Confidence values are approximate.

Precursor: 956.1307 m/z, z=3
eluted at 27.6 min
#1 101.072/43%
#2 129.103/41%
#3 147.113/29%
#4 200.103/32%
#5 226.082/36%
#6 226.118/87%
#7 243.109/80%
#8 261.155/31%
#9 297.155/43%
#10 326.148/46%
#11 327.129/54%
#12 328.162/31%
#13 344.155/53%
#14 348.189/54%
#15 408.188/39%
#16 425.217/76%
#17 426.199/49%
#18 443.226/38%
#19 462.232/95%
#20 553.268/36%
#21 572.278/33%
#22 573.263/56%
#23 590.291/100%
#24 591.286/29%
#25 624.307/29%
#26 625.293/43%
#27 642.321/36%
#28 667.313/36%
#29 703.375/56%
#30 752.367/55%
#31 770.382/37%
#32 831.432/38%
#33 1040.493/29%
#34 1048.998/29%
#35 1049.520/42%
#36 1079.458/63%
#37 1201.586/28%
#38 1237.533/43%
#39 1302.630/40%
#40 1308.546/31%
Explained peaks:
- y1 +K, 147.11
- y2 +N, 261.16
- y3 +S, 348.19
- y4 +N, 462.23
- y5 +Q, 590.29
- y6 +I, 703.38
- y7 +Q, 831.43
- y10 +NQQ, 1201.59
- y11 +T, 1302.63
- y18^2+, 1049.00
- b2 +QN, 243.11
- b3 +T, 344.16
- b4 +V, 443.23
- b6 +QA, 642.32
- b7 +Q, 770.38
- y1-H2O, 129.10
- y5-H2O, 572.28
- y5-NH3, 573.26
- y18-NH3^2+, 1040.49
- b2-NH3, 226.08
- b3-H2O, 326.15
- b3-NH3, 327.13
- b4-H2O, 425.22
- b4-NH3, 426.20
- b5-H2O, 553.27
- b6-H2O, 624.31
- b6-NH3, 625.29
- b7-H2O, 752.37
- a1, 101.07
- internal QA, 200.10
- internal QP, 226.12
- internal AQP, 297.16
- internal QAQ, 328.16
- internal PQAQNQ, 667.31
Peptide matches: {"QNTVQAQPQAQNQQTNQQQIQNSNK": "99%"}
Chemical formula: C114H188N42O45
Explained intensity: 87%
Cleavages seen: 14 of 24
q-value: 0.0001
Neutral mass: 2865.370 Da
Residues the ladder does not order: Q1-N2, Q5-A6, P8-Q14, N16-Q18

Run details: Organism of origin: Drosophila melanogaster. Proteolysis: trypsin. Acquired on Q Exactive with HCD.